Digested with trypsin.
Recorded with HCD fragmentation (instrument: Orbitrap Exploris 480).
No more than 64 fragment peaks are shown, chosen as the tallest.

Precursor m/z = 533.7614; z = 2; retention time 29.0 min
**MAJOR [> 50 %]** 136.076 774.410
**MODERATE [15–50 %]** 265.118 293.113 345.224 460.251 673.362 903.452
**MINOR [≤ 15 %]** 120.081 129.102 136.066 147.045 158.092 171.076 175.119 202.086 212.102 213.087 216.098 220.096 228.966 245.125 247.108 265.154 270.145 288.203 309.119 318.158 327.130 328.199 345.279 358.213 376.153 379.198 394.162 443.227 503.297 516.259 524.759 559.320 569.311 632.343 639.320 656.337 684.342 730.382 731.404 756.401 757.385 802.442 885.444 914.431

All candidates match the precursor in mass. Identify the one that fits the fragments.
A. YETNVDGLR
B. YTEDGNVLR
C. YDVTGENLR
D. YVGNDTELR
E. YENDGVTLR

Candidate A. Matched b and y ions per candidate: 10 for A, 6 for B, 3 for C, 3 for D and 5 for E.

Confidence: almost certain
Marked peaks: 175.12 y1 | 288.20 y2 | 345.22 y3 | 460.25 y4 | 559.32 y5 | 673.36 y6 | 774.41 y7 | 903.45 y8 | 293.11 b2 | 394.16 b3 | 158.09 y1-17 | 328.20 y3-17 | 443.23 y4-17 | 656.34 y6-17 | 756.40 y7-18 | 757.39 y7-17 | 379.20 y7-17(2+) | 885.44 y8-18 | 376.15 b3-18 | 265.12 a2 | 524.76 parent-18(2+) | 216.10 int TN | 136.08 imm Y